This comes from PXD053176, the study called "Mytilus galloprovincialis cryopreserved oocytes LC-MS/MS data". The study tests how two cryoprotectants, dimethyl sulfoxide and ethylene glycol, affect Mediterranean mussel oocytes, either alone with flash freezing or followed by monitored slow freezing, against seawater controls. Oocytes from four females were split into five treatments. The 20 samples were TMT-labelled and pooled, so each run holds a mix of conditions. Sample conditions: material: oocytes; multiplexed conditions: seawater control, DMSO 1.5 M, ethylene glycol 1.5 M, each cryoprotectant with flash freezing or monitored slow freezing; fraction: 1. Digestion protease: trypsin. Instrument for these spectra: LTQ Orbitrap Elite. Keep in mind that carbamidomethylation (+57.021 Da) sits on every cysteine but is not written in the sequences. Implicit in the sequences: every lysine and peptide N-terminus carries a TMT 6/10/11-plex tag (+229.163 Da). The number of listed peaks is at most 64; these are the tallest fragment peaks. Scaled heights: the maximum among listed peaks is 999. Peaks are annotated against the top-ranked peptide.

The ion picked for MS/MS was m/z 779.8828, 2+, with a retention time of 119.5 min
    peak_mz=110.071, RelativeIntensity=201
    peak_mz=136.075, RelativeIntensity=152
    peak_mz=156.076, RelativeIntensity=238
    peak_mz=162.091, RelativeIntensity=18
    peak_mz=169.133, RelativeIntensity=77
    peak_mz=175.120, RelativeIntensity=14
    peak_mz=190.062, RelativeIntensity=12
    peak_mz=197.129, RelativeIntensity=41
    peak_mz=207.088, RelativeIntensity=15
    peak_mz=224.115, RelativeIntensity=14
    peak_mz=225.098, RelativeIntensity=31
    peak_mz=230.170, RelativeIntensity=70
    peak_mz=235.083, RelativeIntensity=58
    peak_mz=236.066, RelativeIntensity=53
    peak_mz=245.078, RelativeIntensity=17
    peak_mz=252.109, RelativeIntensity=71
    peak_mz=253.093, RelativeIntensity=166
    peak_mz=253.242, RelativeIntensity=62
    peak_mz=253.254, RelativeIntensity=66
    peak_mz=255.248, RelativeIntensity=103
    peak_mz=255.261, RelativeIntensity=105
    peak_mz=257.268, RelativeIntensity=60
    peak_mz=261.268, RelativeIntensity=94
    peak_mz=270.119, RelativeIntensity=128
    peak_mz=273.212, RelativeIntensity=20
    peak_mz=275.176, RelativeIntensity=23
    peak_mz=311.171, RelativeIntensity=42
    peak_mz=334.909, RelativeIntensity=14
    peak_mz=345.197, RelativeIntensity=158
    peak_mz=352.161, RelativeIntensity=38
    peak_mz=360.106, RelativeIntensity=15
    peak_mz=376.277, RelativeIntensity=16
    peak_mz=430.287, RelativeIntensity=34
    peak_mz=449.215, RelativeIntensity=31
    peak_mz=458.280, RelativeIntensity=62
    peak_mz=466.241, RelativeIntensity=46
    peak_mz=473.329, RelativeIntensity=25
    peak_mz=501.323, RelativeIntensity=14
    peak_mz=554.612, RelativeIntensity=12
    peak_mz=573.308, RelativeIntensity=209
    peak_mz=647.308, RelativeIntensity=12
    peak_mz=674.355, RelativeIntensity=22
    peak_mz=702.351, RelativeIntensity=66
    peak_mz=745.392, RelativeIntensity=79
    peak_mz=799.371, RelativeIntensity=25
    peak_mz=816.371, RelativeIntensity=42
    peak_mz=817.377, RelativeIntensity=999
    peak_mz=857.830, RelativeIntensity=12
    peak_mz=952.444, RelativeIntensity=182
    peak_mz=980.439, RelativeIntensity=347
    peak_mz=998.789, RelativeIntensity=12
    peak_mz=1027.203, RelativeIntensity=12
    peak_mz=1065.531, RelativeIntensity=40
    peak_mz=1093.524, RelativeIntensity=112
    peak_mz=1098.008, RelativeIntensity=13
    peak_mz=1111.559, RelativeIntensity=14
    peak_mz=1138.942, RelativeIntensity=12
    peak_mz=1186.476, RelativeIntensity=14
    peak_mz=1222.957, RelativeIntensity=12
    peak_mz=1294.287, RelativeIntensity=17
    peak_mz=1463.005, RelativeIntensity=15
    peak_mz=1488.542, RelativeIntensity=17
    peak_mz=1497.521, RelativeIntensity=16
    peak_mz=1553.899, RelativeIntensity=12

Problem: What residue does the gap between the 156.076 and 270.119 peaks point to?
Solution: The gap amounts to 114.043; the matching residue is asparagine (N) at residue mass 114.043.

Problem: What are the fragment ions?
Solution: {"b5": 817.38, "b6": 980.44, "y1": 156.08, "b3": 573.31, "immonium H": 110.07, "a6": 952.44, "y2-NH3": 253.09, "b1": 345.20, "immonium Y": 136.08, "y2": 270.12, "b7": 1093.52, "internal PV-CO": 169.13, "y2-H2O": 252.11, "cleaved tag": 230.17, "b4": 702.35, "b2": 458.28, "y4": 466.24, "internal PVN": 311.17, "internal PV": 197.13, "a7": 1065.53, "y3-NH3": 352.16, "a2": 430.29, "y4-NH3": 449.22, "b5-H2O": 799.37, "a4": 674.36, "internal DE": 245.08, "internal DED": 360.11}

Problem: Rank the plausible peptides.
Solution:
1) DIDEDYLPVNH 99%

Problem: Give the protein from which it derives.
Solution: ZP domain-containing protein (MGAL_10B089244, A0A8B6GJD2), residues 158 to 168 (shared; other genes: 1).

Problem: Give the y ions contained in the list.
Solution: y1, y2 and y4.